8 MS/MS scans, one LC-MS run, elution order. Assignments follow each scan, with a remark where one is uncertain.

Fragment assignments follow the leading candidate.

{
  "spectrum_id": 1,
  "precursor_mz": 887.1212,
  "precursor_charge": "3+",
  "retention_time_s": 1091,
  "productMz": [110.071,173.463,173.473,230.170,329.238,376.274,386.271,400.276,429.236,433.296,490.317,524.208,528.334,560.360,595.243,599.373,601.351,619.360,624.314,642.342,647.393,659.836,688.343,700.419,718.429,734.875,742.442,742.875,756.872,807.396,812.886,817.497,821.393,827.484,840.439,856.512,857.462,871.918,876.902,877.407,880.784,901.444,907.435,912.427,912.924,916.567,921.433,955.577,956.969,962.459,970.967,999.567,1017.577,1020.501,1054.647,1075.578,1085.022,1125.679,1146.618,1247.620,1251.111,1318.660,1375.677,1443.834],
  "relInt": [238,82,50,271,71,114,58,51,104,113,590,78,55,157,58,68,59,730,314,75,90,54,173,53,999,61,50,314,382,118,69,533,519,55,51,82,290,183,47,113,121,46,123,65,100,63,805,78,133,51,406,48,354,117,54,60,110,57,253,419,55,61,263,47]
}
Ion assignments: 718.429 (y5) | 921.433 (b15++) | 619.360 (y4) | 490.317 (y3) | 817.497 (y6) | 821.393 (b13++) | 1247.620 (b9) | 970.967 (b16++) | 756.872 (b12++) | 1017.577 (y8) | 624.314 (b9++) | 857.462 (b5) | 230.170 (whole tag) | 1375.677 (b11) | 1146.618 (y9) | 110.071 (H immonium) | 688.343 (b11++) | 880.784 (precursor-H2O+++) | 1020.501 (b17++) | 376.274 (y1) | 877.407 (b14-NH3++) | 433.296 (y2) | 1085.022 (b18++) | 429.236 (b5++) | 912.924 (b15-NH3++) | 642.342 (y10++) | 812.886 (b13-NH3++) | 912.427 (b15-H2O++) | 1318.660 (b10) | 1075.578 (b7) | 601.351 (y4-H2O) | 386.271 (b1) | 659.836 (b10++) | 700.419 (y5-H2O) | 840.439 (b5-NH3) | 962.459 (b16-NH3++) | 742.442 (b4) | 999.567 (y8-H2O) | 876.902 (b14-H2O++) | 901.444 (y16++)
Hits:
1. (+229.16)-RLNEDFAGDAGHEEAVVEGGK(+229.16) as its M+1 isotope (confidence 0.99)
Formula: C108[13C]8H182N30[15N]2O39
Matched intensity: 81%
Residues the ladder does not order: L2-E4, F6-A7, G8-D9, E14-A15

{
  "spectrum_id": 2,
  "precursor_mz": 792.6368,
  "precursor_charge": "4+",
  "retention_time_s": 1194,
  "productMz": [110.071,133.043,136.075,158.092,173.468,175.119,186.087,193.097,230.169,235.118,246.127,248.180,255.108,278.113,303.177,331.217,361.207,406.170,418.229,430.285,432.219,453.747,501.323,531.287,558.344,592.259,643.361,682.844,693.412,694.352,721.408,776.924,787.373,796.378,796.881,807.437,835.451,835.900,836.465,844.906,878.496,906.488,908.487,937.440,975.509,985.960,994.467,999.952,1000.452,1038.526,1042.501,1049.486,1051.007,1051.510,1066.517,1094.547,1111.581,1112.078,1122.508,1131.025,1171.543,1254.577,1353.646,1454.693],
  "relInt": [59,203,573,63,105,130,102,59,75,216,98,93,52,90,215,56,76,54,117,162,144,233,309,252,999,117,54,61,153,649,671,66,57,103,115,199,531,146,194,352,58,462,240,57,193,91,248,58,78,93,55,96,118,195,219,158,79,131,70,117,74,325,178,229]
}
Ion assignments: 558.344 (b4) | 721.408 (b5) | 694.352 (y5) | 136.075 (Y immonium) | 835.451 (b6) | 906.488 (b7) | 844.906 (y14++) | 1254.577 (y10) | 501.323 (b3) | 531.287 (y4) | 994.467 (y17++) | 908.487 (y7) | 1454.693 (y12) | 1066.517 (b8) | 235.118 (int(PH)) | 303.177 (y2) | 133.043 (C(cam) immonium) | 807.437 (y6) | 1051.510 (y18++ isotope) | 1353.646 (y11) | 430.285 (b2) | 1094.547 (y9) | 693.412 (a5) | 835.900 (y14-H2O++) | 432.219 (y3) | 175.119 (y1) | 1051.007 (y18++) | 1131.025 (y19++) | 796.881 (y13++ isotope) | 796.378 (y13++) | 186.087 (int(NA)) | 1049.486 (b8-NH3) | 1038.526 (a8) | 985.960 (y17-NH3++) | 278.113 (int(YN)) | 230.169 (whole tag) | 1171.543 (b20-H2O++) | 1122.508 (y19-NH3++) | 158.092 (y1-NH3) | 110.071 (H immonium) | 878.496 (a7) | 937.440 (y16++) | 787.373 (y13-H2O++) | 331.217 (b1) | 1042.501 (y18-NH3++) | 406.170 (int(AGYN))
Hits:
1. (+229.16)-TVAGYNAC(+57.02)INANPHTVC(+57.02)GETIYVEQR as its M+1 isotope (confidence 0.99)
Formula: C132[13C]4H213N38[15N]O44S2
Matched intensity: 84%
Residues the ladder does not order: A11-N12, G18-E19

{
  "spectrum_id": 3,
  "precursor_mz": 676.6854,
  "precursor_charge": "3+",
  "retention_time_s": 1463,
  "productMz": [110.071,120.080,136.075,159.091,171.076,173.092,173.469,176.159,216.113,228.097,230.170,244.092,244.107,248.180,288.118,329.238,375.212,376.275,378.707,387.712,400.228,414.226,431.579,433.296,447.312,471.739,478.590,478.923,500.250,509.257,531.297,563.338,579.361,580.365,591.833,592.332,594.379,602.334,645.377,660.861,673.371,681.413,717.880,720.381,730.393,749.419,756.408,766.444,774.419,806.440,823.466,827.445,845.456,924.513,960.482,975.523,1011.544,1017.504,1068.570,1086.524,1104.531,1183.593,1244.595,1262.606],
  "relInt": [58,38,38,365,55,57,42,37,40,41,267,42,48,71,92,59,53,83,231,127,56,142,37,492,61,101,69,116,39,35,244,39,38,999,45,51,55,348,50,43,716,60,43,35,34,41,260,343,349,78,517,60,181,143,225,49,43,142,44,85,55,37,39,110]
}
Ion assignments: no assignments
Hits: not identified

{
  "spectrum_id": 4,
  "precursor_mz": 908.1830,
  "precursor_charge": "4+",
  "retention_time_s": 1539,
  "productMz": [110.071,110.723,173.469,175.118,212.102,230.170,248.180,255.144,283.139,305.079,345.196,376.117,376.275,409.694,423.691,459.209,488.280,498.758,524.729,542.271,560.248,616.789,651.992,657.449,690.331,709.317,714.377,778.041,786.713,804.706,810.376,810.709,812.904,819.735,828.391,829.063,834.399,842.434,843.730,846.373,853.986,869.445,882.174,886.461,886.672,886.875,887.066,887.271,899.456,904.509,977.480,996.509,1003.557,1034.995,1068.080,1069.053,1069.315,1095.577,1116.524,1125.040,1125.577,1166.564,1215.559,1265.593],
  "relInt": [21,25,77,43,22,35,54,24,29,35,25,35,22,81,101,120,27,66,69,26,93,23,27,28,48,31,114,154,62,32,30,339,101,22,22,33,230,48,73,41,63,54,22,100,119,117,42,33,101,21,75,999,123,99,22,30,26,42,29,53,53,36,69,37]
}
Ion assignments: 459.209 (b6++) | 423.691 (b5++) | 560.248 (b8++) | 524.729 (b7++) | 175.118 (y1) | 846.373 (b5) | 230.170 (whole tag) | 709.317 (b4) | 345.196 (b1) | 616.789 (b9++) | 110.071 (H immonium)
Hits:
1. (+229.16)-DFC(+57.02)GHAMALYLTDDYM(+15.99)DVPGGAPEAIERLR as its M+1 isotope (confidence 0.80)
2. (+229.16)-DFC(+57.02)GHAMALYLTDDYMDVP(+15.99)GGAPEAIERLR as its M+1 isotope (confidence 0.05)
The doubt is over which residue is modified.

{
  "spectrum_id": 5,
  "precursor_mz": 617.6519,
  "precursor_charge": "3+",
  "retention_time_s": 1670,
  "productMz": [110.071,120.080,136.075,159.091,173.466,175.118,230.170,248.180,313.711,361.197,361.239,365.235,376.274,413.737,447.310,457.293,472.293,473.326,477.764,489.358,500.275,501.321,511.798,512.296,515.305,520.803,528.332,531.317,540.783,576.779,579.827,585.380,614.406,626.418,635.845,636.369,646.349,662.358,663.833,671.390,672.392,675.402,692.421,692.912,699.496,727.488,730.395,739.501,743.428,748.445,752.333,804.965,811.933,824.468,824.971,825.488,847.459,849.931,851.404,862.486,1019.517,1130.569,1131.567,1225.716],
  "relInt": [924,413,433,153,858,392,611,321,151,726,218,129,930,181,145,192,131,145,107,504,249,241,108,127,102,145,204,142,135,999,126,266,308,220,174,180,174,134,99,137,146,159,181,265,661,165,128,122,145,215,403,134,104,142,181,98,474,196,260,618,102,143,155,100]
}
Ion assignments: 110.071 (H immonium) | 361.197 (y2) | 862.486 (b5) | 230.170 (whole tag) | 136.075 (Y immonium) | 120.080 (F immonium) | 752.333 (y5) | 175.118 (y1) | 585.380 (b3) | 851.404 (y6) | 500.275 (b6++) | 748.445 (b4) | 159.091 (W immonium) | 472.293 (b2)
Hits:
1. (+229.16)-EILYNHVFEDWR as its M+1 isotope (confidence 0.99)
Formula: C84[13C]4H125N20[15N]O23
Matched intensity: 34%
Residues the ladder does not order: E1-I2, F8-D10

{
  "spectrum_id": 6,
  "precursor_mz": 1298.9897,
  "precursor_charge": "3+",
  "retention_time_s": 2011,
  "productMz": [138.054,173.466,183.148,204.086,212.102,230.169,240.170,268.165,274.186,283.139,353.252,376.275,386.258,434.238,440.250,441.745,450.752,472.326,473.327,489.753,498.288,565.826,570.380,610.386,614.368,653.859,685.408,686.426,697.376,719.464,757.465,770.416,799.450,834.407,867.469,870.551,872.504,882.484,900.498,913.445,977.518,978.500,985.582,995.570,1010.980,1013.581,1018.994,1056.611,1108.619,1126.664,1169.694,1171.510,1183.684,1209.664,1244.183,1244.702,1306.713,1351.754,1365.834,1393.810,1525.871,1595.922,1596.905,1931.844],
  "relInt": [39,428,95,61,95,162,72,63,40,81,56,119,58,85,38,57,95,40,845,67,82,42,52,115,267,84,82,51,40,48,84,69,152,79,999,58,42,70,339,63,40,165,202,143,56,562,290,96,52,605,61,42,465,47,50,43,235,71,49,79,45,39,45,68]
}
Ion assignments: 867.469 (y5) | 473.327 (y2) | 1126.664 (b9) | 1013.581 (b8) | 1183.684 (b10) | 900.498 (b7) | 1018.994 (y16++) | 614.368 (b4) | 1306.713 (y9) | 985.582 (a8) | 978.500 (y6-NH3) | 230.169 (whole tag) | 799.450 (b6) | 995.570 (b8-H2O) | 376.275 (y1) | 610.386 (y3) | 212.102 (int(PN)) | 434.238 (y5++) | 653.859 (y9++) | 685.408 (b5) | 283.139 (int(PNA)) | 834.407 (y12++) | 1393.810 (b12) | 882.484 (b7-H2O) | 770.416 (y4) | 489.753 (y6-NH3++) | 268.165 (int(LGP)) | 913.445 (y14++) | 386.258 (b2) | 1108.619 (y7) | 1365.834 (a12) | 1209.664 (y8) | 872.504 (a7) | 697.376 (y10++) | 440.250 (int(PTLQ))
Hits:
1. (+229.16)-VGIDANTILGPIMAFDPNASC(+57.02)NSPTLQPC(+57.02)HPK(+229.16) as its M+1 isotope (confidence 0.95)
2. (+229.16)-VGIDANTILGPIMAFDPN(+0.98)ASC(+57.02)NSPTLQPC(+57.02)HPK(+229.16) (confidence 0.05)
Either deamidation, or the instrument picked a heavier isotope.
Formula: C164[13C]8H275N43[15N]2O51S3
Matched intensity: 77%
Residues the ladder does not order: V1-G2, I3-D4, P11-I12, M13-D16, P17-N18, A19-S20, C21-N22, L26-Q27

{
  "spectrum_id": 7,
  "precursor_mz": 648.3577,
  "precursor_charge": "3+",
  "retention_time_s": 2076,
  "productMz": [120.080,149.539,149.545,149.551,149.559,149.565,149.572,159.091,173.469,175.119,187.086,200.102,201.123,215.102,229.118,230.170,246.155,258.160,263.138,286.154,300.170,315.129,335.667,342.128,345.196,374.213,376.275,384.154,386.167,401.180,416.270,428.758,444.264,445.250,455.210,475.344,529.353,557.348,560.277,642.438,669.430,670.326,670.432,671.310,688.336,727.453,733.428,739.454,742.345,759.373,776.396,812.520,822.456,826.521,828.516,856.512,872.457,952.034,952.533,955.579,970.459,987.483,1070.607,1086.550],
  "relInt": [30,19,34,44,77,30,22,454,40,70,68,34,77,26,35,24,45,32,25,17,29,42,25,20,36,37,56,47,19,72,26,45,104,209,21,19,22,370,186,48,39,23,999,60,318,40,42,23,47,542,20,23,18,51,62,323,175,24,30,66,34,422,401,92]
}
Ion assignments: 670.432 (b4) | 759.373 (y7) | 159.091 (W immonium) | 987.483 (y9) | 1070.607 (b7) | 557.348 (b3) | 856.512 (b5) | 688.336 (y6) | 445.250 (y4) | 560.277 (y5) | 872.457 (y8) | 444.264 (b2) | 1086.550 (y10) | 201.123 (int(DI-CO)) | 401.180 (int(WVD)) | 175.119 (y1) | 955.579 (b6) | 828.516 (a5) | 671.310 (y6-NH3) | 642.438 (a4) | 742.345 (y7-NH3) | 246.155 (y2) | 315.129 (int(AQD)) | 374.213 (y3) | 345.196 (b1) | 229.118 (int(DI)) | 200.102 (int(AQ)) | 970.459 (y9-NH3) | 258.160 (int(WV-CO)) | 300.170 (int(LW)) | 416.270 (a2) | 215.102 (int(VD)) | 335.667 (y6-H2O++) | 230.170 (whole tag) | 670.326 (y6-H2O) | 529.353 (a3) | 386.167 (int(AQDA)) | 286.154 (int(WV))
Hits:
1. (+229.16)-DVLLWVDIAQDAQAR as its M+1 isotope (confidence 0.99)
Formula: C84[13C]4H141N22[15N]O26
Matched intensity: 86%
Residues the ladder does not order: none

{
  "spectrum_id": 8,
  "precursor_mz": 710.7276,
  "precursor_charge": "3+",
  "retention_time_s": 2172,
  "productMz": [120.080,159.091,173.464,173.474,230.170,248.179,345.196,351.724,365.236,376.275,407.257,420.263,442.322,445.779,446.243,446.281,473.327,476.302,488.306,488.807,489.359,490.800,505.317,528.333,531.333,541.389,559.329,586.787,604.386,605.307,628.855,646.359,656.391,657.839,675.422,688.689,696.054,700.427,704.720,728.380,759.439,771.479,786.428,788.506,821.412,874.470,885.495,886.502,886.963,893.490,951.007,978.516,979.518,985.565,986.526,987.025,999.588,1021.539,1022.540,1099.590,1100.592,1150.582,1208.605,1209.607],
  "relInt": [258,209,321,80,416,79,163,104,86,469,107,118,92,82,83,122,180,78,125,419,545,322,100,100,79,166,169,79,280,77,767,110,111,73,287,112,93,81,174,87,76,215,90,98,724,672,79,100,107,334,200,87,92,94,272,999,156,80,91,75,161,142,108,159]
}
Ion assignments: no assignments
Hits: not identified

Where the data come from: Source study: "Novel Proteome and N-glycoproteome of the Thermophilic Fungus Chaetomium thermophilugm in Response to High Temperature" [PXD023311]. The sample was taken from Thermochaetoides thermophila. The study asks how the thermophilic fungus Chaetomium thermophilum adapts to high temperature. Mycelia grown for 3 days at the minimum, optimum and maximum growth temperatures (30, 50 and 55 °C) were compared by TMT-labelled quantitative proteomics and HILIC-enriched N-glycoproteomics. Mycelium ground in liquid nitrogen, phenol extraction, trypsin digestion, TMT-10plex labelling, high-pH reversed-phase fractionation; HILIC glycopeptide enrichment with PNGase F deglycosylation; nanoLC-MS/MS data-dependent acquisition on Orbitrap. Experimental condition: strain: CGMCC 3.17990; material: mycelium; medium: CCM medium; time: 3 days growth; temperature: 30, 50 and 55 °C mixed in one TMT set; fraction: 1. Proteins were digested with trypsin. Note that the data were acquired on Q Exactive Plus with HCD fragmentation.